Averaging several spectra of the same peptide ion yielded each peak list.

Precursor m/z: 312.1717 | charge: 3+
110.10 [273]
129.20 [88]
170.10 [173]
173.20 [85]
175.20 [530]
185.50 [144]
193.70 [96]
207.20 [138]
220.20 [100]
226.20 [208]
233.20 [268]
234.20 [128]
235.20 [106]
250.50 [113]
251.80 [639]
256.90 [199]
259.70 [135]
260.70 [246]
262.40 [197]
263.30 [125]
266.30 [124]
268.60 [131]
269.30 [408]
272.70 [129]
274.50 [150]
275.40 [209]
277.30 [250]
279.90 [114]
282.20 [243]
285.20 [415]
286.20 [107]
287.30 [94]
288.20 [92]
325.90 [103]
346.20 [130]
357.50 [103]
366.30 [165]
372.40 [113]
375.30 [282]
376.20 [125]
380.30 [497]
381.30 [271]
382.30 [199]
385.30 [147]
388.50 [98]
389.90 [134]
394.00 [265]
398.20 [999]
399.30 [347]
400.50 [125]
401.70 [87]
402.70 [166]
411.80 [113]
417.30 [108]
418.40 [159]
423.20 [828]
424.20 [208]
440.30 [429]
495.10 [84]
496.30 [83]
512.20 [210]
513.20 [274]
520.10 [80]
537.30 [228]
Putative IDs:
- HFLPQHR | 95%
PTMs: none | Formula: C43H63N15O9 | Intensity explained: 29% | Cleavages seen: 4 of 6 | Taxon: Escherichia coli
Fragment assignments: 110.10 (H immonium) | 175.20 (y(1)) | 269.30 (y(4) 2+) | 285.20 (b(2)) | 325.90 (y(5) 2+) | 380.30 (b(3)-H2O) | 398.20 (b(3)) | 440.30 (y(3)) | 537.30 (y(4))

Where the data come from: The origin of the sample is Escherichia coli. Peptides were fragmented with CID. Fragments were measured at unit resolution, so match them within 0.5 m/z.